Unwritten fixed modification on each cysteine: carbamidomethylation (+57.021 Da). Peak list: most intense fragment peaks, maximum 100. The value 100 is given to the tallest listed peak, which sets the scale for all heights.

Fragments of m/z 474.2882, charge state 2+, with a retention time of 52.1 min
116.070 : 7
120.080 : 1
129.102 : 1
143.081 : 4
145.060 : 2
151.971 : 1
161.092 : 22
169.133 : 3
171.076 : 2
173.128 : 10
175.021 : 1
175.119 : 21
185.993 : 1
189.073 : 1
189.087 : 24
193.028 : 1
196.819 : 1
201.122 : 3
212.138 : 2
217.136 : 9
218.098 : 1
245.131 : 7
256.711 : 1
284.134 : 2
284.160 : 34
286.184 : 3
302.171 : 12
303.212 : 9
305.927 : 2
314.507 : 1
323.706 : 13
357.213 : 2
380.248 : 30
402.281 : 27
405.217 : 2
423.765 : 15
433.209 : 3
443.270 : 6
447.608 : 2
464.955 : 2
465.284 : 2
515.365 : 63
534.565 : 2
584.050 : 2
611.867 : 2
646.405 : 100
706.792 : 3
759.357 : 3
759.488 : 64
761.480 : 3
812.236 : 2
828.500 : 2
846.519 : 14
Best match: TSLMLVKR, probability 0.99
Modified residues: none
Precursor mass error: -1.6 ppm
Intensity explained: 88%
Backbone bonds with an ion: 7 of 7
Species: Homo sapiens
Neutral mass: 946.562 Da
Order not fixed by the main ion series: none
Peaks accounted for: 161.09: a2, 171.08: b2-H2O, 173.13: int SL-CO, 175.12: y1, 189.09: b2, 201.12: int SL, 217.14: int LM-CO, 245.13: int LM, 284.16: b3-H2O, 286.18: y2-NH3, 302.17: b3, 303.21: y2, 323.71: y5^2, 380.25: y6^2, 402.28: y3, 405.22: a4, 423.77: y7^2, 433.21: b4, 465.28: prec-H2O^2, 515.37: y4, 646.41: y5, 759.49: y6, 846.52: y7

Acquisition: The biological source of the sample is Homo sapiens. Dissociation method: HCD.